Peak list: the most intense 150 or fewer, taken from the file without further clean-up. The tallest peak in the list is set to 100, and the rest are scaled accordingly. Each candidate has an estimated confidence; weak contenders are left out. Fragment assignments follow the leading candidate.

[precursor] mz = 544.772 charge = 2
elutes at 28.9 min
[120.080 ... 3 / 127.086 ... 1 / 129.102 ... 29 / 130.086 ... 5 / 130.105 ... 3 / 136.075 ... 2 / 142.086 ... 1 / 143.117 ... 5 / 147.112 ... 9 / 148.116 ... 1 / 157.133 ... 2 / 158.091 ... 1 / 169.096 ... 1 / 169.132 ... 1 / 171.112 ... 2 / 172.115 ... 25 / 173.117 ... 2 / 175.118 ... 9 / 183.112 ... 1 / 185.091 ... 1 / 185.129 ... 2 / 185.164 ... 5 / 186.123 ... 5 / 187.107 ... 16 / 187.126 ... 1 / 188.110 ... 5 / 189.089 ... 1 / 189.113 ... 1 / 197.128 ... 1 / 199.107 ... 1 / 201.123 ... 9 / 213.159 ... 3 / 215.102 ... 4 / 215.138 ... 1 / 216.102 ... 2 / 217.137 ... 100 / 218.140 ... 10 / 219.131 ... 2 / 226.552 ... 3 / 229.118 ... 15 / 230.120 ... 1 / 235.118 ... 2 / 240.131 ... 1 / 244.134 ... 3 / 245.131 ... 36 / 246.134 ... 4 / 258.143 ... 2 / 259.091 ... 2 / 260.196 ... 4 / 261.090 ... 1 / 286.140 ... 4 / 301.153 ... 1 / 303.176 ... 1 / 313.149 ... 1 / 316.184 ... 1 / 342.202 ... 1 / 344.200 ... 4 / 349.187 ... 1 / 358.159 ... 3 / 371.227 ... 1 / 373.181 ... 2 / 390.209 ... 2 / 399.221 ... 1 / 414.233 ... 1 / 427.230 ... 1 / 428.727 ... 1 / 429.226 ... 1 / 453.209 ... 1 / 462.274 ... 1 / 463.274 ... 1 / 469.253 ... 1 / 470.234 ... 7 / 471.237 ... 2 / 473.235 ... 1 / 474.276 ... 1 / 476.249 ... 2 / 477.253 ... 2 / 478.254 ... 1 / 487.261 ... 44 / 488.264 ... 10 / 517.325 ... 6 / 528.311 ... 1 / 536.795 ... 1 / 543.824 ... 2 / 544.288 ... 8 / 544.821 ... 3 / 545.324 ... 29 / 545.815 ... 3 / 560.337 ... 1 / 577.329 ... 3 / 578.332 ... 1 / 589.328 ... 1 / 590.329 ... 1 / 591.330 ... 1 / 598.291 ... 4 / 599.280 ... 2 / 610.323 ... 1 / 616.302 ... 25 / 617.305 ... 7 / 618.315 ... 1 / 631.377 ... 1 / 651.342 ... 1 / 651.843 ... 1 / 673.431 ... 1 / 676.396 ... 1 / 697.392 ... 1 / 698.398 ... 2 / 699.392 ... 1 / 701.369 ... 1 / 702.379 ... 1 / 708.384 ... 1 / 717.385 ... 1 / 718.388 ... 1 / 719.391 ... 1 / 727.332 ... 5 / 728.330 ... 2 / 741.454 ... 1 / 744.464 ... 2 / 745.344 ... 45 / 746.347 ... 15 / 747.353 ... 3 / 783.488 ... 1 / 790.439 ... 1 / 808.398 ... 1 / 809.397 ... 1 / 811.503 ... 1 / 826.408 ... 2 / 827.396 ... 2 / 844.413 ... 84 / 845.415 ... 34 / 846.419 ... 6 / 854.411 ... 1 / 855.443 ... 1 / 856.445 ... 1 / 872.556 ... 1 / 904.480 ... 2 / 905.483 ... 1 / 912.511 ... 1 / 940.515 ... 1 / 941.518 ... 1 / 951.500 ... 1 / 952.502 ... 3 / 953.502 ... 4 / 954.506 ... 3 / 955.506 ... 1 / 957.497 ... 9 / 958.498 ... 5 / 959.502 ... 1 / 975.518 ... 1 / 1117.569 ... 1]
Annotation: 175.118 -> y1 +R, 303.176 -> y2 +Q, 390.209 -> y3 +S, 487.261 -> y4 +P, 244.134 -> y4^2, 616.302 -> y5 +E, 745.344 -> y6 +E, 373.181 -> y6^2, 844.413 -> y7 +V, 957.497 -> y8 +I, 245.131 -> b2 +MI, 344.200 -> b3 +V, 158.091 -> y1-NH3, 469.253 -> y4-H2O, 470.234 -> y4-NH3, 598.291 -> y5-H2O, 599.280 -> y5-NH3, 727.332 -> y6-H2O, 826.408 -> y7-H2O, 217.137 -> a2, 185.091 -> int PS, 185.164 -> int IV-CO, 201.123 -> int VE-CO, 213.159 -> int IV, 229.118 -> int VE, 259.091 -> int EE, 313.149 -> int PSQ, 342.202 -> int IVE, 358.159 -> int VEE, 218.140 -> a2 13C, 230.120 -> int VE 13C, 246.134 -> b2 13C, 471.237 -> y4-NH3 13C, 488.264 -> y4 13C, 617.305 -> y5 13C, 728.330 -> y6-H2O 13C, 746.347 -> y6 13C, 747.353 -> y6 13C2, 845.415 -> y7 13C, 846.419 -> y7 13C2, 958.498 -> y8 13C, 959.502 -> y8 13C2
ID: MIVEEPSQR
Confidence: almost certain
Mods: none
Calculated monoisotopic mass: 1087.5332 Da
Intensity explained: 65%
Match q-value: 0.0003
Protein match: Diguanylate cyclase (GGDEF) domain-containing protein (Ferpe_0784, H9UBK8)
Location: 187-195
Measured neutral mass: 1087.529 Da

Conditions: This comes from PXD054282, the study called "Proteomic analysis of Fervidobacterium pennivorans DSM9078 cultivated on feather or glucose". The sample was obtained from Fervidobacterium pennivorans DSM 9078. Sample details: strain: DSM 9078; genome: CP003260. Proteins were digested with trypsin. Note that the instrument was Orbitrap Exploris 480.